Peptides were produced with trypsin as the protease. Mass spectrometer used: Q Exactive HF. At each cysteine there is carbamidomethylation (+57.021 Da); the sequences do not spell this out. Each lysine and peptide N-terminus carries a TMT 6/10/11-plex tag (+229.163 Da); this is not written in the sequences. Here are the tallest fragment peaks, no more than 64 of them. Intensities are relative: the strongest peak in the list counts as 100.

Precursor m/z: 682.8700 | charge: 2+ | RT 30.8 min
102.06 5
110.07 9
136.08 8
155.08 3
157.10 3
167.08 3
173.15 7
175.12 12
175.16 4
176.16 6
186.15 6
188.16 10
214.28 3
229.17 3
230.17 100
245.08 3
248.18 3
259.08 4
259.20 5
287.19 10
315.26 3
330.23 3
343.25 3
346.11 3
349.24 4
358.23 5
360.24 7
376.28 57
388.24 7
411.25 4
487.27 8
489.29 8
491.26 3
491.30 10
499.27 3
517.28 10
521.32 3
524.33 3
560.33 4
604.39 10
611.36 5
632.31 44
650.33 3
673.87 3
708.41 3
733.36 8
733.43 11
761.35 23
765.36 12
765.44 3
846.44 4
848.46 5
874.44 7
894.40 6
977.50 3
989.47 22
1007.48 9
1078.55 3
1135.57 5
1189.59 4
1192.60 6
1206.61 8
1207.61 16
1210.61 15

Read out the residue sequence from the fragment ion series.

Precursor m/z = 682.8700, charge = 2+, neutral mass = 1363.725 Da.

y ladder from the C-terminus, baseline water + proton = 19.018:
y1 376.28: +357.26 = K(+229.16)
y2 491.30: +115.02 = D
y3 604.39: +113.09 = L/I
y4 733.43: +129.04 = E
y5 848.46: +115.03 = D
y6 977.50: +129.04 = E
y7 1078.55: +101.05 = T
Final y -> MH+: 286.18 = G with the terminal +229.16

Reading from the N-terminal end, the b series starts at a proton (1.007):
b1 287.19: +286.18 = G with the terminal +229.16
b2 388.24: +101.05 = T
b3 517.28: +129.04 = E
b4 632.31: +115.03 = D
b5 761.35: +129.04 = E
b6 874.44: +113.09 = L/I
b7 989.47: +115.03 = D
How far from the last b ion to MH+ minus water? 357.25 = K(+229.16)

With a calculated mass of 1363.724 Da, GTEDELDK is the matched peptide. The masses do not tell L from I, so that choice is not read from the ladders.

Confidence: secure
Marked peaks: {"102.06": "imm E", "230.17": "tag ion", "245.08": "int ED", "259.20": "a1+", "287.19": "b1+", "360.24": "a2+", "376.28": "y1+", "388.24": "b2+", "489.29": "a3+", "491.30": "y2+", "499.27": "b3-H2O+", "517.28": "b3+", "604.39": "y3+", "632.31": "b4+", "673.87": "parent-H2O++", "733.36": "a5+", "733.43": "y4+", "761.35": "b5+", "846.44": "a6+", "848.46": "y5+", "874.44": "b6+", "977.50": "y6+", "989.47": "b7+", "1078.55": "y7+"}